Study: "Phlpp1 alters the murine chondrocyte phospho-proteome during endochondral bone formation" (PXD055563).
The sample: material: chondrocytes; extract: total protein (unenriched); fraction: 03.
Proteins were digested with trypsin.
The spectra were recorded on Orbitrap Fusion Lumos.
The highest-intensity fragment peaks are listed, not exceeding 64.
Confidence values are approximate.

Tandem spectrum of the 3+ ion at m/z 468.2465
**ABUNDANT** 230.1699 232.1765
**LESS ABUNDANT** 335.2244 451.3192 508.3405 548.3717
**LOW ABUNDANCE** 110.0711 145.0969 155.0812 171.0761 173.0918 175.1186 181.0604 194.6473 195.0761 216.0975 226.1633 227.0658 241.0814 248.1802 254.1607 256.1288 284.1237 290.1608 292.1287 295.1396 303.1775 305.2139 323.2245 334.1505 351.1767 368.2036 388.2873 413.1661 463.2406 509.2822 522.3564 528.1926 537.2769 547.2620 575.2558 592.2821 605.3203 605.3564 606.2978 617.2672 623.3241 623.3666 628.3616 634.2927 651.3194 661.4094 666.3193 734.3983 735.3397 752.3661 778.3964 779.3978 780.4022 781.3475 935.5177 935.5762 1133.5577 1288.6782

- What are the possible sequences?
  NPRPGEEDGK[+304.2071] (near certain, 99%)

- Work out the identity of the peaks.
  195.0761 b2-NH3; 226.1633 y1^2+; 305.2139 tag ion; 351.1767 b3-NH3; 368.2036 b3; 451.3192 y1; 508.3405 y2; 605.3564 y3-H2O; 623.3241 a6; 623.3666 y3; 634.2927 b6-NH3; 651.3194 b6; 734.3983 y4-H2O; 1288.6782 y9

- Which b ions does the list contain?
  b3 and b6.